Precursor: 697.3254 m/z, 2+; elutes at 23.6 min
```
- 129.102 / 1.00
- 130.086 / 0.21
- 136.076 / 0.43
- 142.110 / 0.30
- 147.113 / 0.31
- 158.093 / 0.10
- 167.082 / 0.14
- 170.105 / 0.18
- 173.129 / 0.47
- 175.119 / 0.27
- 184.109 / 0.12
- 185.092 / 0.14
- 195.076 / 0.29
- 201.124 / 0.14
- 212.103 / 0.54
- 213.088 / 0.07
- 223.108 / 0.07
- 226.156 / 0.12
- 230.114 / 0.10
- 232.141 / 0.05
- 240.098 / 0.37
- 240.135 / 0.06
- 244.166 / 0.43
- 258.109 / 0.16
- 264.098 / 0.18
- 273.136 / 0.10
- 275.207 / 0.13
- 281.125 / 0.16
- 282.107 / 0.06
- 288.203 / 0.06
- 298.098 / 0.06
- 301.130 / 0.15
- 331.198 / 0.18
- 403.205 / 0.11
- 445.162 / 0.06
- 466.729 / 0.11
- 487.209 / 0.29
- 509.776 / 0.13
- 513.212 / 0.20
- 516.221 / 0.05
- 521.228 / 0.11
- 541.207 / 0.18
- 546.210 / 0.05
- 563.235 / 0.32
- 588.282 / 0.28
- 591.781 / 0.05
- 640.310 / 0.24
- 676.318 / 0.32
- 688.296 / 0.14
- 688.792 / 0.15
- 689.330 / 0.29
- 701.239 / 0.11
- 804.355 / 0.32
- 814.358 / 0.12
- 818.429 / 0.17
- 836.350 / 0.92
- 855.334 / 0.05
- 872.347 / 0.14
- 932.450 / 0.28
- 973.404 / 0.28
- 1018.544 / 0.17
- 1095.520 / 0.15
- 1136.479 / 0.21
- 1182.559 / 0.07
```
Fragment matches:
129.10,y1-H2O
130.09,y1-NH3
136.08,Imm-Y
147.11,y1
184.11,a2
195.08,b2-NH3
212.10,b2
226.16,y2-H2O
244.17,y2
281.13,b3-H2O
282.11,b3-NH3
331.20,y3
466.73,y8^2
588.28,y5
591.78,y10^2
640.31,y11^2
688.30,b6-NH3
689.33,y6
804.36,y7
932.45,y8
1095.52,y9
1182.56,y10
Putative peptide: NPSYKN(+0.98)TPC(+57.02)SPK
Conf.: 99%
Modifications: deamidation on N6 and carbamidomethylation on C9 | Elemental formula: C59H92N16O21S | Intensity explained: 44% | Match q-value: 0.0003 | Order not shown by the fragments: P8-C9

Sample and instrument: Proteins were proteolysed with trypsin. What were the spectra measured on? Q Exactive.